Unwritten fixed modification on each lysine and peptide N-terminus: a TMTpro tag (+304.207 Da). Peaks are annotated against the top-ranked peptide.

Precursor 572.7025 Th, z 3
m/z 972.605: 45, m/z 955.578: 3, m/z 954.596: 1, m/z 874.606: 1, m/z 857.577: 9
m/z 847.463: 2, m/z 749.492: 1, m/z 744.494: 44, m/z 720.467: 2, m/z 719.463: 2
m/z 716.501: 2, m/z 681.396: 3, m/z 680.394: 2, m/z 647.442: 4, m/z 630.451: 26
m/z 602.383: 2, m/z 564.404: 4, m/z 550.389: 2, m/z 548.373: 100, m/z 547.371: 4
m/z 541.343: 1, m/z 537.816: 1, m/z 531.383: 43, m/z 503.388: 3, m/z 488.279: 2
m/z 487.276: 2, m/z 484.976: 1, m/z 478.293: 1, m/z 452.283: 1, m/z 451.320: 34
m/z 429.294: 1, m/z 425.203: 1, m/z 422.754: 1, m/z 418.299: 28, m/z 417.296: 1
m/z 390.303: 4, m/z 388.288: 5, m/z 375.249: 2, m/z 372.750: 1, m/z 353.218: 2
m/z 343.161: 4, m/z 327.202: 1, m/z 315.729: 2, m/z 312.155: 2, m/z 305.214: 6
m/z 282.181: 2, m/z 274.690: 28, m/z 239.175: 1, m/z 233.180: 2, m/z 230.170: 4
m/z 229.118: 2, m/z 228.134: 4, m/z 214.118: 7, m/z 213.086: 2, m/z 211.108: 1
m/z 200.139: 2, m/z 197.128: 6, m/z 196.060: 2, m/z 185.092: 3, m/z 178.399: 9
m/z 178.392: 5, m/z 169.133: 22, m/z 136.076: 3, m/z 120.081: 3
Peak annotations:
- 451.320: y1 +K
- 548.373: y2 +P
- 274.690: y2++
- 647.442: y3 +V
- 372.750: y4++ +P
- 418.299: b1 +L
- 531.383: b2 +I
- 630.451: b3 +V
- 744.494: b4 +N
- 857.577: b5 +L
- 972.605: b6 +D
- 478.293: y6-NH3++
- 954.596: b6-H2O
- 955.578: b6-NH3
- 390.303: a1
- 503.388: a2
- 716.501: a4
- 169.133: int PV-CO
- 185.092: int DP-CO
- 197.128: int PV
- 200.139: int NL-CO
- 213.086: int DP
- 214.118: int VN
- 228.134: int NL
- 229.118: int LD
- 312.155: int DPV
- 327.202: int IVN
- 343.161: int NLD
- 305.214: intact tag
Peptide call: LIVNLDPVPK
Confidence: secure
Not ruled out: nothing close
Modifications: only the fixed ones
Molecular formula: C68[13C]14H140N14[15N]4O20
Error: +0.8 ppm
Matched intensity: 84%
Cleavages seen: 9 of 9
From protein: Phosphopantothenate--cysteine ligase CAB2 (CAB2, P40506)
Species: Saccharomyces cerevisiae
Order not fixed by the main ion series: none

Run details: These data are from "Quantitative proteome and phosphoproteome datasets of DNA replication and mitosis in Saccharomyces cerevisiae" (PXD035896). In terms of species, the sample is from Saccharomyces cerevisiae. Sample conditions: strain: W303; material: cells; genotype: wild type; medium: YEPD (yeast extract, peptone, glucose); method: TMT isobaric labelling. The proteins had been digested by trypsin. How were the ions fragmented? By HCD.